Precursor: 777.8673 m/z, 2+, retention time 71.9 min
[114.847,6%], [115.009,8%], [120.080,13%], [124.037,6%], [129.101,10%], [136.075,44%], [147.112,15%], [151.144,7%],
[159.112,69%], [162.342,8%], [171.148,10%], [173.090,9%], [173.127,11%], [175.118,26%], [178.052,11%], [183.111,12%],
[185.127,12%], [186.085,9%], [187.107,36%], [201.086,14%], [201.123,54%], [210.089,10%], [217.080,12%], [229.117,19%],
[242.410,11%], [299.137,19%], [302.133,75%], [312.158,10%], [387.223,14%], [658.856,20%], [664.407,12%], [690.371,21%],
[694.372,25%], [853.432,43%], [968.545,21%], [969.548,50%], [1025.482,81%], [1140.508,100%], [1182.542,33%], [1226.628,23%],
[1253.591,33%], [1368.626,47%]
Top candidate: SVDIDGDYTETLAR (almost certain, 99%)
Elemental formula: C65H103N17O27
Theoretical neutral mass: 1553.7209 Da
Precursor mass error: -0.6 ppm
Share of listed intensity explained: 62%
Cleavages seen: 7 of 13
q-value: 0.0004
Observed mass: 1553.720 Da
Residues the ladder does not order: S1-V2, G6-D7, T9-A13
Identified fragments:
immonium Y	136.075
a(2)	159.112
y(1)	175.118
int(LA)	185.127
b(2)	187.107
int(DI-CO)	201.123
int(DI)	229.117
b(3)	302.133
y(6)	690.371
y(7)	853.432
y(9)	1025.482
y(10)	1140.508
y(11)	1253.591
y(12)	1368.626

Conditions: Seawater sequentially filtered (10, 3, 0.2 µm); 0.2 µm filter proteins extracted, TCA precipitated, SDS-PAGE separated into 20 gel slices, in-gel trypsin digestion; label-free LC-MS/MS on Q Exactive. Recorded for this sample: organism: bacterioplankton community (unclassified bacteria); material: seawater, 0.2-3 µm filter fraction (free-living bacteria); setting: coastal North Sea, 1 m depth, spring phytoplankton bloom; time: sampling day 7; time of day: 9 pm (late); fraction: gel slice 19. Protein digestion was performed with trypsin. Recorded with HCD fragmentation (instrument: Q Exactive).